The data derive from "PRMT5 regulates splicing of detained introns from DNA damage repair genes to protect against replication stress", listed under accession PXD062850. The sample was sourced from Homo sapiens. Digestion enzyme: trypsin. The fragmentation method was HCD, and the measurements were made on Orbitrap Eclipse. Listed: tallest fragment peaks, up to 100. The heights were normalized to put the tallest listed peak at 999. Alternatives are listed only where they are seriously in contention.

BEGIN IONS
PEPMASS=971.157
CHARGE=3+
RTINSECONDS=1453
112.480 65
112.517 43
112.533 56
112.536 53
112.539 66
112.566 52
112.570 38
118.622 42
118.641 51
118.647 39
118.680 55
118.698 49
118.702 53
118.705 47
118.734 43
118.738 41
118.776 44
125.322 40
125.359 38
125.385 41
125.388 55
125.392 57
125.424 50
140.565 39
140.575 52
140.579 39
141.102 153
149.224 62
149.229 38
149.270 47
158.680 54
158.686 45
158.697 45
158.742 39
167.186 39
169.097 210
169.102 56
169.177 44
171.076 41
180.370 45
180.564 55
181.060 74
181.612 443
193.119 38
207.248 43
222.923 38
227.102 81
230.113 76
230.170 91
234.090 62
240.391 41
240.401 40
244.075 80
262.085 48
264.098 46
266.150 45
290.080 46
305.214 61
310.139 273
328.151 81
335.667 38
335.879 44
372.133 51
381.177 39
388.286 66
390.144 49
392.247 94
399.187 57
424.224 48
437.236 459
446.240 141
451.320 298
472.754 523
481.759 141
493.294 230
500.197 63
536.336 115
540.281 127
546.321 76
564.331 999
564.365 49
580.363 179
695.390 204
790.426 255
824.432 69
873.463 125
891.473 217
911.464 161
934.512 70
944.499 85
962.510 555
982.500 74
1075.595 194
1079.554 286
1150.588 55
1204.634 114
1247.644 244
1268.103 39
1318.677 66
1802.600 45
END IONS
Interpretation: [+304.2071]-STAPETAIEC[+57.0215]TQAPAPASEDEK[+304.2071]
Estimated probability: 0.99
Could also be: none found
PTMs: a TMTpro tag on the N-terminus, carbamidomethylation on C10 and a TMTpro tag on K22 | Monoisotopic mass: 2910.4414 Da | Matched intensity: 59% | Bond coverage: 18 of 21 | Protein match: Chromodomain-helicase-DNA-binding protein 4 (CHD4, Q14839) | Organism: Homo sapiens | Neutral mass: 2910.449 Da
Peak labels:
y1 +K[+304.2071]	451.32
y2 +E	580.36
y3 +D	695.39
y4 +E	824.43
y5 +S	911.46
y6 +A	982.50
y7 +P	1079.55
y7++	540.28
y8 +A	1150.59
y9 +P	1247.64
y10 +A	1318.68
b1 +[+304.2071]-S	392.25
b2 +T	493.29
b3 +A	564.33
b5 +PE	790.43
b6 +T	891.47
b7 +A	962.51
b8 +I	1075.60
b9 +E	1204.63
b3-H2O	546.32
b6-H2O	873.46
b7-H2O	944.50
a3	536.34
a7	934.51
int AP-CO	141.10
int AP	169.10
int PE	227.10
int TQ	230.11
int C[+57.0215]T-CO	234.09
int C[+57.0215]T-H2O	244.08
int C[+57.0215]T	262.09
int PAP	266.15
int EC[+57.0215]	290.08
int PET-H2O	310.14
int PET	328.15
int C[+57.0215]TQ-H2O	372.13
int C[+57.0215]TQ	390.14
int TAPE	399.19
int PASED	500.20
intact tag	305.21